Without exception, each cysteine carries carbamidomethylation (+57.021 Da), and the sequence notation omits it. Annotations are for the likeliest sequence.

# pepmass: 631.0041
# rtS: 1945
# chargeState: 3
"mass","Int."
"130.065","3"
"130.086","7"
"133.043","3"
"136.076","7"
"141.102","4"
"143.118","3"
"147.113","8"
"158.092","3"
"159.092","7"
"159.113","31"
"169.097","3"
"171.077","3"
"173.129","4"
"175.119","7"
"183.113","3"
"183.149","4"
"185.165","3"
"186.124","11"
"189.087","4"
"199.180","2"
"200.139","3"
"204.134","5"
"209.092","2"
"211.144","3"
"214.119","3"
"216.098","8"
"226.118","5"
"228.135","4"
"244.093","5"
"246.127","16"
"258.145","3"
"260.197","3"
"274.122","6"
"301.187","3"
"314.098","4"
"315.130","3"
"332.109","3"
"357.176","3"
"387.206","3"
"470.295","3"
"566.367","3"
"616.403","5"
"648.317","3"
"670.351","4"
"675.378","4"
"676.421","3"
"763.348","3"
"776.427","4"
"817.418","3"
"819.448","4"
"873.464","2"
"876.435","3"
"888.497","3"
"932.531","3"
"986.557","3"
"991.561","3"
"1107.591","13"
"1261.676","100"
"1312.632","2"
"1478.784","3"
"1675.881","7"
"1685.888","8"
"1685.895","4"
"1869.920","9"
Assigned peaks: [(147.113, "y1"), (260.197, "y2"), (616.403, "y5"), (670.351, "b6"), (817.418, "b7"), (130.086, "y1-NH3"), (226.118, "b2-NH3")]
Call: NKNEALFMNNVIDKIK (0.90)
Modifications: none | Formula: C83H139N23O25S | Monoisotopic mass: 1890.0033 Da | Explained intensity: 9% | Bonds covered: 5 of 15 | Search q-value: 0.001 | Protein: 60S ribosomal protein L6, putative (PF3D7_1338200, A0A5K1K8V8) | Protein positions: 152-167 | Taxon: Plasmodium falciparum | Measured neutral mass: 1889.990 Da

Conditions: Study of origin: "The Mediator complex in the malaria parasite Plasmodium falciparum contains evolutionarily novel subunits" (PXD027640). The sample was obtained from Plasmodium falciparum 3D7. The study asks whether Plasmodium falciparum has a Mediator complex. It identifies interaction partners of the conserved Mediator subunit PfMed31 by co-immunoprecipitation of HA-tagged PfMed31 from parasites, followed by mass spectrometry. Only one pull-down run is deposited. Recorded for this sample: strain: 3D7; genotype: PfMed31 HA-tagged; treatment: bait: PfMed31-HA. The peptides result from digestion with trypsin. Recorded on Q Exactive.